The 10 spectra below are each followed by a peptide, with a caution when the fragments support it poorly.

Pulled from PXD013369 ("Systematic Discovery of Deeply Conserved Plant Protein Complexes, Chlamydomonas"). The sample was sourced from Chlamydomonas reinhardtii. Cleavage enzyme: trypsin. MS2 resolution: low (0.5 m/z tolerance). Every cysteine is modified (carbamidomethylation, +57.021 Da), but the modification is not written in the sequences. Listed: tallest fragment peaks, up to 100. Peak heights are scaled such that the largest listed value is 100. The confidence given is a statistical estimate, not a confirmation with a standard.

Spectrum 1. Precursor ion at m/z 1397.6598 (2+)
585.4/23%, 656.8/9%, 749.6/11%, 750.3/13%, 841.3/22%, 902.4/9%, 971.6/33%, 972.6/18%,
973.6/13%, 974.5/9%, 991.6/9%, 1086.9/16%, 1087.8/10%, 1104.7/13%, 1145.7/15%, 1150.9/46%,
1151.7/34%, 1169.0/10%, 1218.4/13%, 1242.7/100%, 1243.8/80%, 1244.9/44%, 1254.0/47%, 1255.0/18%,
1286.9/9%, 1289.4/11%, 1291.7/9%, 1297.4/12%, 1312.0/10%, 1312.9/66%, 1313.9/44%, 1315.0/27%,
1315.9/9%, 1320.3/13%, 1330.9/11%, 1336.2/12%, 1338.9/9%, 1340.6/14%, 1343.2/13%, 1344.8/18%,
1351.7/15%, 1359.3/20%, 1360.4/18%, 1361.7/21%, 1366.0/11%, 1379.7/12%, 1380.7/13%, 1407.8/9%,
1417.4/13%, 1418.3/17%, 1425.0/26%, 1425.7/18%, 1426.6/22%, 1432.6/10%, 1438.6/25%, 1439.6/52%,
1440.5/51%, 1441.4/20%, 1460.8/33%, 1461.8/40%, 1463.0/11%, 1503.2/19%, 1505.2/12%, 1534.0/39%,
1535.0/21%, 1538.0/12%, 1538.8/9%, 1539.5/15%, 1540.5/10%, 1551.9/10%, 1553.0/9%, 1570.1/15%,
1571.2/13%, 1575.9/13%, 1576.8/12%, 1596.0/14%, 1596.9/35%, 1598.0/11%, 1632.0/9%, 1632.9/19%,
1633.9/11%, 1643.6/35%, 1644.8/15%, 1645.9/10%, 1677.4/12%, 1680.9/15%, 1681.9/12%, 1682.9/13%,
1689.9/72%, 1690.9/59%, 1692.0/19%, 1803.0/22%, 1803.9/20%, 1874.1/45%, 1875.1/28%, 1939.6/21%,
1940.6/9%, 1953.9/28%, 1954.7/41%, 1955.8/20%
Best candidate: ATDGLYEGIAIGGDAFPGSTLSDHCLR via the M+1 peak, 0.99
Molecular formula: C120H185N33O42S; Precursor neutral mass: 2793.305 Da (M+1 peak)
What each peak is: y4 at 585.4 | b7 at 750.3 | b9-H2O at 902.4 | b10 at 991.6 | b11 at 1104.7 | y10 at 1145.7 | y22++ at 1169.0 | y11 at 1242.7 | y11 isotope at 1243.8 | y24++ or b25++ at 1254.0 | y13 at 1460.8 | b16 at 1551.9 | b16 isotope at 1553.0 | y14 at 1575.9 | y14 isotope at 1576.8 | y15 at 1632.9 | y15 isotope at 1633.9 | y16 at 1689.9 | y16 isotope at 1690.9 | y17 at 1803.0 | y17 isotope at 1803.9 | y18 at 1874.1 | y18 isotope at 1875.1

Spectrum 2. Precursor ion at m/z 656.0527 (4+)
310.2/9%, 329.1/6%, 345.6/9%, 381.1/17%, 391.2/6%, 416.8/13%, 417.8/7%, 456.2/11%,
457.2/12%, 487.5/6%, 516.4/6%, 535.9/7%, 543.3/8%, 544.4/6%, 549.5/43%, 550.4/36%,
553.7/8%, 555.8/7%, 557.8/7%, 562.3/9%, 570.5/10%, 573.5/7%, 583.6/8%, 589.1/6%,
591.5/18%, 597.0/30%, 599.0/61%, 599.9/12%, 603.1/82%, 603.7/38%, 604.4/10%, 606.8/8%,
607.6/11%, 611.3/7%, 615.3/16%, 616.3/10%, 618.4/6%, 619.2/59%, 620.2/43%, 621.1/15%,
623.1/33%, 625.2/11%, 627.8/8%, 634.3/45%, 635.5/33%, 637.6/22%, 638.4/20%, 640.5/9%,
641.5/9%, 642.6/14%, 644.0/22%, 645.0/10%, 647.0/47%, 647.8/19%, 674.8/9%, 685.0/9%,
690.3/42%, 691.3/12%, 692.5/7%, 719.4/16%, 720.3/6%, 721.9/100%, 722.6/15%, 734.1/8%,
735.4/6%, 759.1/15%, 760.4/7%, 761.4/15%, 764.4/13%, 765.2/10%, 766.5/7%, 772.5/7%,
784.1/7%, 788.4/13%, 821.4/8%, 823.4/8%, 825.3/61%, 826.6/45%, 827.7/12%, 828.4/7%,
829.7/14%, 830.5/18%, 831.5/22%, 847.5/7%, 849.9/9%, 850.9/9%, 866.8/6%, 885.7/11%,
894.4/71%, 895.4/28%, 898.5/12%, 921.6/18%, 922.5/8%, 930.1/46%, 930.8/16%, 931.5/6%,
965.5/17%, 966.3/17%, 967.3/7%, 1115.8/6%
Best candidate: AADAKPAAEGGDKMETDEAAAGGDKDK via the M+2 peak, 0.99
Molecular formula: C105H171N31O45S; Precursor neutral mass: 2620.182 Da (M+2 peak)
What each peak is: y6++ at 310.2 | b4 at 329.1 | y9++ at 416.8 | b5 at 457.2 | y5 at 562.3 | y18+++ at 599.0 | y6 at 619.2 | b7 at 625.2 | y7 at 690.3 | y7 isotope at 691.3 | y14++ at 719.4 | b15++ or y22+++ at 721.9 | y8 at 761.4 | b16++ at 772.5 | b9 at 825.3 | y25+++ at 826.6 | b17++ at 829.7 | b18++ at 894.4 | b19++ at 930.1 | b20++ at 965.5

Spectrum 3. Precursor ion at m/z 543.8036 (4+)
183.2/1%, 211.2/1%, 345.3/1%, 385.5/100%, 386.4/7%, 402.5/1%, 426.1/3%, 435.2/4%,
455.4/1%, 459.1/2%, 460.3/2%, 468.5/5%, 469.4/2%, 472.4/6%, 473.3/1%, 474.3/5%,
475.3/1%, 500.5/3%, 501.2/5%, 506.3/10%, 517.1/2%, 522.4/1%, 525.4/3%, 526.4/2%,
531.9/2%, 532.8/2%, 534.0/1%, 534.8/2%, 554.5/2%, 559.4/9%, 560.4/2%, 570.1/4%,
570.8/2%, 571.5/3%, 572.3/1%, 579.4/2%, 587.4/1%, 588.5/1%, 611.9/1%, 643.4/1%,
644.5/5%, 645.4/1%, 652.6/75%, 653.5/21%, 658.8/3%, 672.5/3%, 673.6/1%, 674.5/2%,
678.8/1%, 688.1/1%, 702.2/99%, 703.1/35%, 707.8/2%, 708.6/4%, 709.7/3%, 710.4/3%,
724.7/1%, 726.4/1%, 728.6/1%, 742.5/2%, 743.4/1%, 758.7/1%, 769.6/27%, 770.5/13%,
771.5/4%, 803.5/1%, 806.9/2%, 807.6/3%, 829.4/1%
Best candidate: VVGMHFMHPAPVVPLVELAK via the M+1 peak, 0.90
Molecular formula: C102H163N25O23S2; Precursor neutral mass: 2171.185 Da (M+1 peak)
What each peak is: y7++ at 385.5 | y4 at 460.3 | b5-H2O at 506.3 | y5 at 559.4 | y5 isotope at 560.4 | b12++ at 652.6 | y6 at 672.5 | y6 isotope at 673.6 | b13++ at 702.2 | y7 at 769.6 | y7 isotope at 770.5

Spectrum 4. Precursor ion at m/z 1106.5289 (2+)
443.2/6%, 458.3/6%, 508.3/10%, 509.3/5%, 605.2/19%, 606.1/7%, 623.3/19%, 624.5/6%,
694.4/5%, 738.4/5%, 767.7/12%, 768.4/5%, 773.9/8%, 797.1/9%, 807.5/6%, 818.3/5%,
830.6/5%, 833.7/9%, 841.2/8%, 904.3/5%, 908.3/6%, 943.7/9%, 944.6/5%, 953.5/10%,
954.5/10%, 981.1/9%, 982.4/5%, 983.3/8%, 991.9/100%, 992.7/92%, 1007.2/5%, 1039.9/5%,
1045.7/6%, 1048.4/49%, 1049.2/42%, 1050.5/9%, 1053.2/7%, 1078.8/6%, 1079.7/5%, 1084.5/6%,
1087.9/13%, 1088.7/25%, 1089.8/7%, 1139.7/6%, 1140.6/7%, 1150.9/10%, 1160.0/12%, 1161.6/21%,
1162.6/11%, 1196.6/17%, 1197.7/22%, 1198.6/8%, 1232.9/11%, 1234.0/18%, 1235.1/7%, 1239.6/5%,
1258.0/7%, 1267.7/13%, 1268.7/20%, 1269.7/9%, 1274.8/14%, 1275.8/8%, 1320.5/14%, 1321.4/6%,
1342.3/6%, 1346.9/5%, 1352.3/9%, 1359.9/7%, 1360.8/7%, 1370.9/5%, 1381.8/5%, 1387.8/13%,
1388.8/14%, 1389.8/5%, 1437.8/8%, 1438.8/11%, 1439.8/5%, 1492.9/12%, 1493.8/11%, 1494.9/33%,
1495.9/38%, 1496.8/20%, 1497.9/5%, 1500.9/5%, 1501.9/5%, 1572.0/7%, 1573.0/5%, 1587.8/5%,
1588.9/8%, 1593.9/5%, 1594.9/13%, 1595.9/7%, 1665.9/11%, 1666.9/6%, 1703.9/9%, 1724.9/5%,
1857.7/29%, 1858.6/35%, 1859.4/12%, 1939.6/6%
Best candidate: DLPGYAVGGLAGGESKDDFWR via the M+2 peak, 0.99
Molecular formula: C99H144N26O32; Precursor neutral mass: 2211.043 Da (M+2 peak)
What each peak is: y3 at 508.3 | y4 at 623.3 | y4 isotope at 624.5 | y5 at 738.4 | b9 at 830.6 | b10 at 943.7 | b10 isotope at 944.6 | y7 at 953.5 | y19++ at 991.9 | y20++ at 1048.4 | y9 at 1139.7 | y10 at 1196.6 | b14-H2O at 1239.6 | y11 at 1267.7 | y13 at 1437.8 | y14 at 1494.9 | y14 isotope at 1495.9 | b17 at 1587.8 | y15 at 1593.9

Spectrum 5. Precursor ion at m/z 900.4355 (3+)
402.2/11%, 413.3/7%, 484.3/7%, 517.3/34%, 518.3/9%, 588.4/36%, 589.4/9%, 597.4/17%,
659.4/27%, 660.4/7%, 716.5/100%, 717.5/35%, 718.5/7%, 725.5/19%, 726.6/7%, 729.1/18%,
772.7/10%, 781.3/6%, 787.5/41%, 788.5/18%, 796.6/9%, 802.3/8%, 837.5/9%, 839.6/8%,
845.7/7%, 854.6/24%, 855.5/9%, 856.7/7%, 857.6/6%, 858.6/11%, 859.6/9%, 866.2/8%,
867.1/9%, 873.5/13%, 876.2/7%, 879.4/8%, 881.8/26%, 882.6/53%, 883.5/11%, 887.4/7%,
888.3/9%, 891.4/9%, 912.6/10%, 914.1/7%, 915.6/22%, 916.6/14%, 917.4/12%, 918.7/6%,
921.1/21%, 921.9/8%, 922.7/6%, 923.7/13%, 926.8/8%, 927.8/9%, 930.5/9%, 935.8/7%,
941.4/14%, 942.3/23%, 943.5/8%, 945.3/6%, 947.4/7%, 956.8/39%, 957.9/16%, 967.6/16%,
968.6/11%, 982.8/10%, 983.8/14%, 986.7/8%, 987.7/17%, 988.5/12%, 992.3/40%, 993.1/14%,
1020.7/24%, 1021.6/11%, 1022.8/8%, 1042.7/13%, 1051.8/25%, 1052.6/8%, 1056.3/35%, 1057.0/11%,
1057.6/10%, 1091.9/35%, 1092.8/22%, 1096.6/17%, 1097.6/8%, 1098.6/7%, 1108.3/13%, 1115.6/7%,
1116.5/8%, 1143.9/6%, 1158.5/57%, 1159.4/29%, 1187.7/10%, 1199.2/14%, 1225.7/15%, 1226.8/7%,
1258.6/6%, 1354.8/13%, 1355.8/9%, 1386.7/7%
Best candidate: GLLEALGAELEEEGGDEAGAAGAADVQR via the M+1 peak, 0.99
Molecular formula: C111H180N32O46; Precursor neutral mass: 2698.285 Da (M+1 peak)
What each peak is: y3 at 402.2 | b4 at 413.3 | b5 at 484.3 | y4 at 517.3 | y4 isotope at 518.3 | y5 at 588.4 | y5 isotope at 589.4 | b6 at 597.4 | y6 at 659.4 | y6 isotope at 660.4 | y7 at 716.5 | y7 isotope at 717.5 | b8 at 725.5 | b8 isotope at 726.6 | y8 at 787.5 | y8 isotope at 788.5 | b9 at 854.6 | b9 isotope at 855.5 | y9 at 858.6 | y19-H2O++ at 914.1 | y10 at 915.6 | y10 isotope at 916.6 | b19++ at 921.1 | b20++ at 956.8 | b10 at 967.6 | y11 at 986.7 | y20++ at 987.7 | b21++ at 992.3 | b22++ at 1020.7 | y22++ at 1051.8 | b23++ at 1056.3 | b24++ at 1091.9 | b11 at 1096.6 | y23++ at 1108.3 | y12 at 1115.6 | y24++ at 1143.9 | b12 at 1225.7 | b12 isotope at 1226.8 | b13 at 1354.8 | b13 isotope at 1355.8

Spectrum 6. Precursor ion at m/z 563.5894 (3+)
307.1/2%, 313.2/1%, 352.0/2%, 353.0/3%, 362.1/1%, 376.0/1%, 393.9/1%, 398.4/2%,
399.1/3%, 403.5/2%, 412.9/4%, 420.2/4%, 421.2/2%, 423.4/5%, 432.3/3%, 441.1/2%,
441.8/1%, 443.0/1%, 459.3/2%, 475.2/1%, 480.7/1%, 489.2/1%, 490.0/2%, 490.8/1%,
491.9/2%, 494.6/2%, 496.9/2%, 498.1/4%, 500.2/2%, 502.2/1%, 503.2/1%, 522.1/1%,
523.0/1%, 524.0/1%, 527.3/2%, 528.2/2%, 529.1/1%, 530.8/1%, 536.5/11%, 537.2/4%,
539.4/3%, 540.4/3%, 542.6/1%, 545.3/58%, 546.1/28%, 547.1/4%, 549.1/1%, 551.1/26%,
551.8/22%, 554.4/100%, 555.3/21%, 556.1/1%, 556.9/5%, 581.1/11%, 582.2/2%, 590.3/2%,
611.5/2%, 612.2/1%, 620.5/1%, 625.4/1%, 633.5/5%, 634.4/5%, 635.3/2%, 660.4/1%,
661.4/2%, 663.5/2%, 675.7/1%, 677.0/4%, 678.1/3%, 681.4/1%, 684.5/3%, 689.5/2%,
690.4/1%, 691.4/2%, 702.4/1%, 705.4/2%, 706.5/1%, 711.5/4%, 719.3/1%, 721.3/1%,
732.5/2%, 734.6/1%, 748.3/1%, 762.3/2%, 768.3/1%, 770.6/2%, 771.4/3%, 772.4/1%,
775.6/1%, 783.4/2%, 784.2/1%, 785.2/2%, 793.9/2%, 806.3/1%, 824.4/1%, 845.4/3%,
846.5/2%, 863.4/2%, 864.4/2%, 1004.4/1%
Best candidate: CSTVDNFGTDGIICK via the M+2 peak, 0.99
Molecular formula: C69H111N19O26S2; Precursor neutral mass: 1687.746 Da (M+2 peak)
What each peak is: b7++ at 412.9 | y3 at 420.2 | b9++ at 491.9 | b5-H2O at 545.3 | y6 at 705.4 | y6 isotope at 706.5

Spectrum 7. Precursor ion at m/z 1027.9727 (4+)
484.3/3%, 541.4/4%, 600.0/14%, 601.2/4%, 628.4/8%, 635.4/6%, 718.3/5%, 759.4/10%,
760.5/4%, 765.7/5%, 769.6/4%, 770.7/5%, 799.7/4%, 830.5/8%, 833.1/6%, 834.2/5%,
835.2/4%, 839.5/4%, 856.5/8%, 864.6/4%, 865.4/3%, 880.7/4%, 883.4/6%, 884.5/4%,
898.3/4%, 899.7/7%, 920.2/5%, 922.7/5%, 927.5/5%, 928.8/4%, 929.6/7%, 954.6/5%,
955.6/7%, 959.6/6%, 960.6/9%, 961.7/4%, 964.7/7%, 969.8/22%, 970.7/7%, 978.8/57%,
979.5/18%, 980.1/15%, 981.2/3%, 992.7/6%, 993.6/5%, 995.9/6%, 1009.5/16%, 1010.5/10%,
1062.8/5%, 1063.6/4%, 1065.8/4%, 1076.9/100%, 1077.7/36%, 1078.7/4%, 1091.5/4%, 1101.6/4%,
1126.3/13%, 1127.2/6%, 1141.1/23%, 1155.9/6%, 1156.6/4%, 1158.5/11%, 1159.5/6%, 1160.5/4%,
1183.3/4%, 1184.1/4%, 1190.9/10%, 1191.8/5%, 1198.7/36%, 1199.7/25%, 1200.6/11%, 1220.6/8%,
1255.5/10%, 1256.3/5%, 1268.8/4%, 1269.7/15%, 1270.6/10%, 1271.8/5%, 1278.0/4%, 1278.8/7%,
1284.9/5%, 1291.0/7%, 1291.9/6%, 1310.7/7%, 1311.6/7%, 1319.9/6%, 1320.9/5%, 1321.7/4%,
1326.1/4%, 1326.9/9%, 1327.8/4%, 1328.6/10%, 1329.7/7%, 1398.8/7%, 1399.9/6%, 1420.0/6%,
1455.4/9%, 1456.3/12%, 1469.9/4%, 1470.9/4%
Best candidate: EGDEEKPEGEEVKAAEEVPAGEEGAAAEAPAAEAPKEEEK via the M+2 peak, 0.99
Molecular formula: C171H268N44O73; Precursor neutral mass: 4107.862 Da (M+2 peak)
What each peak is: y11++ at 600.0 | y6 at 759.4 | y6 isotope at 760.5 | y7 at 830.5 | y8 at 959.6 | b18++ at 978.8 | y20++ at 992.7 | y22++ at 1076.9 | y10 at 1101.6 | y23++ at 1126.3 | y24++ at 1190.9 | y11 at 1198.7 | y11 isotope at 1199.7 | y25++ at 1255.5 | y12 at 1269.7 | y12 isotope at 1270.6 | b12 at 1328.6 | b12 isotope at 1329.7 | y13 at 1398.8 | y13 isotope at 1399.9 | b29++ at 1455.4 | y14 at 1469.9 | y14 isotope at 1470.9

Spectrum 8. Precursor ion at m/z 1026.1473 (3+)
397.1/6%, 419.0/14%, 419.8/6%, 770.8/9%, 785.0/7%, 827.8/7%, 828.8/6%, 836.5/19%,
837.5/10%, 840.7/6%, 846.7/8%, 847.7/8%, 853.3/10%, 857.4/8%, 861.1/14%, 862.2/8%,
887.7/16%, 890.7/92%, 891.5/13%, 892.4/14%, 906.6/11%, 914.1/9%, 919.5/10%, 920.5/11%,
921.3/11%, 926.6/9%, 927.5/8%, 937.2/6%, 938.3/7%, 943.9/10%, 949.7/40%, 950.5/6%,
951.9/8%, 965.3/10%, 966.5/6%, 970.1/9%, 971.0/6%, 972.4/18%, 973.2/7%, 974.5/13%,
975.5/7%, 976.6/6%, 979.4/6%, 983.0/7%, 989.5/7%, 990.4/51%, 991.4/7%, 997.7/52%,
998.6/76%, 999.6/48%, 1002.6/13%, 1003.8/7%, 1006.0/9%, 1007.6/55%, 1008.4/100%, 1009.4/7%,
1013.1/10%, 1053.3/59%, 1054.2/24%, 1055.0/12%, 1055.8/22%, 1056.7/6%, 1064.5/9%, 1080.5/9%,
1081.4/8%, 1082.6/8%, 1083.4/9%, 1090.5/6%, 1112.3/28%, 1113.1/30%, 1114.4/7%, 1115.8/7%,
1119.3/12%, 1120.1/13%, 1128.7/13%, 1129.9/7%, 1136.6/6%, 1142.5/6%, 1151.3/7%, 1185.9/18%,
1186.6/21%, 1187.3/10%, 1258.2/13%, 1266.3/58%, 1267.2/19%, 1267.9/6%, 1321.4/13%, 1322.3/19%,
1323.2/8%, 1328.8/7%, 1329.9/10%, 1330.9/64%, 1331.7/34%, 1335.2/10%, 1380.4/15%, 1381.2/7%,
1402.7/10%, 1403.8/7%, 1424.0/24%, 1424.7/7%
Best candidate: DLSVECFN[Deamidated]DPDEIHGPLDPSPPPEGALR via the M+2 peak, 0.70 / DLSVECFNDPDEIHGPLDPSPPPEGALR via the M+3 peak, 0.20
Precursor neutral mass: 3075.420 Da (M+2 peak)
What each peak is for the first candidate: b4-H2O at 397.1 | y8++ at 419.0 | y15++ at 770.8 | y8 at 836.5 | y8 isotope at 837.5 | y24+++ at 887.7 | b16++ at 914.1 | y19++ at 997.7 | y10-H2O at 1002.6 | y10-H2O isotope at 1003.8 | b9-NH3 at 1064.5 | b20++ at 1120.1 | y22++ at 1186.6 | y23++ at 1266.3 | y24++ at 1330.9 | y25++ at 1380.4 | y14 at 1402.7 | y14 isotope at 1403.8 | y26++ at 1424.0

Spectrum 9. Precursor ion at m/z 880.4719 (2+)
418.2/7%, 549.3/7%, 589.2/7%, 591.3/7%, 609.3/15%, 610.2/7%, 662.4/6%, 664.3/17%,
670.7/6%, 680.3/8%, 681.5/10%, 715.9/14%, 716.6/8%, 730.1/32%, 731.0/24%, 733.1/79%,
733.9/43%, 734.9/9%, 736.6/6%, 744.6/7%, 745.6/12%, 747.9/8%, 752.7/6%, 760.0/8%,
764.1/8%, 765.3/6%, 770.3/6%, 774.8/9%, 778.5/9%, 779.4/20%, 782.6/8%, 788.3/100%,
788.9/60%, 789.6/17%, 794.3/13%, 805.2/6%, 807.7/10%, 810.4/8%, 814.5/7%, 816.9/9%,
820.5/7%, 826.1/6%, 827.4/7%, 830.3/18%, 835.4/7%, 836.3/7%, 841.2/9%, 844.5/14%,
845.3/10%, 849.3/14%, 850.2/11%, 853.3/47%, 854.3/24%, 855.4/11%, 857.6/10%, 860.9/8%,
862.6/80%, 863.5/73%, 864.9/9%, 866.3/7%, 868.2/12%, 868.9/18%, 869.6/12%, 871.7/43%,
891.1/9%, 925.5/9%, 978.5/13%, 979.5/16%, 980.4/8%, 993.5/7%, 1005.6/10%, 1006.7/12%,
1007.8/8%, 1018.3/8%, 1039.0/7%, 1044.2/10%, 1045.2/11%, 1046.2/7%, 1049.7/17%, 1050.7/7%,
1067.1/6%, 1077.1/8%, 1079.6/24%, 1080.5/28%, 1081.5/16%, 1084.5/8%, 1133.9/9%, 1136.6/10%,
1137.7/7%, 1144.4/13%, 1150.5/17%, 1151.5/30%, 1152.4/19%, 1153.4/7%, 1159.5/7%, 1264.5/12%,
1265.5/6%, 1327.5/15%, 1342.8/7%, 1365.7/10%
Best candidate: ALPITLATNDEAMTVAK via the M+1 peak, 0.90 / ALPITLATN[Deamidated]DEAMTVAK, 0.10
Molecular formula: C76H131N19O26S; Precursor neutral mass: 1758.929 Da (M+1 peak)
What each peak is for the first candidate: y4 at 418.2 | y5 at 549.3 | b6-H2O at 591.3 | b6 at 609.3 | b6 isotope at 610.2 | b7-H2O at 662.4 | b7 at 680.3 | y15++ at 788.3 | y16++ at 844.5 | y9 at 978.5 | b10-NH3 at 993.5 | y10 at 1079.6 | y11 at 1150.5

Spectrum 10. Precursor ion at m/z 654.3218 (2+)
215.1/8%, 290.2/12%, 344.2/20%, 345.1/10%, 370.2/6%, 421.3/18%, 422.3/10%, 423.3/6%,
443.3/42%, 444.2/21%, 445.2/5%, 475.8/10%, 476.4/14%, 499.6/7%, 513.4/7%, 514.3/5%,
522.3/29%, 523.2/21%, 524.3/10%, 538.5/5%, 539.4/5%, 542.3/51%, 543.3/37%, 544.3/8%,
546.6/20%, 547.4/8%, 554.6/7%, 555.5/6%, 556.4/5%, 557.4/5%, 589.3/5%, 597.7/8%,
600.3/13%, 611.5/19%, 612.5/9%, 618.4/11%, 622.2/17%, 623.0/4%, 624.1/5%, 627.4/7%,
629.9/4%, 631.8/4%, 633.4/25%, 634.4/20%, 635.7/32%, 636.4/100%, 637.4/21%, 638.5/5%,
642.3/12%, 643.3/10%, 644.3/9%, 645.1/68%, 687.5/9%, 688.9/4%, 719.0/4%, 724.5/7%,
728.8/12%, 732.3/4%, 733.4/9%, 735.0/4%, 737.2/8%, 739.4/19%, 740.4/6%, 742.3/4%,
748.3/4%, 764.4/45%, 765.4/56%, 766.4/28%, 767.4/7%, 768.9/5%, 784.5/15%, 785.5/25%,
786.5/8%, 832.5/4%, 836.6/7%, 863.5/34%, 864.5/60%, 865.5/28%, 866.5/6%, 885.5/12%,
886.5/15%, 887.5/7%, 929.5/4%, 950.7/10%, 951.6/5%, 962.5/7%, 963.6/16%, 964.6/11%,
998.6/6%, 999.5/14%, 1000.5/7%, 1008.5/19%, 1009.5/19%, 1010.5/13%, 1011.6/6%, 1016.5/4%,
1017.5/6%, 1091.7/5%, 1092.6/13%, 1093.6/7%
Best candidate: DVEVVIETMDR via the M+2 peak, 0.99
Molecular formula: C54H92N14O21S; Precursor neutral mass: 1306.629 Da (M+2 peak)
What each peak is: b2 at 215.1 | y2 at 290.2 | b3 at 344.2 | y3 at 421.3 | b4 at 443.3 | y4 at 522.3 | b5 at 542.3 | y9++ at 546.6 | a6 at 627.4 | y6 at 764.4 | b7 at 784.5 | y7 at 863.5 | b8 at 885.5 | y8 at 962.5 | b9-H2O at 998.6 | b9 at 1016.5 | y9 at 1091.7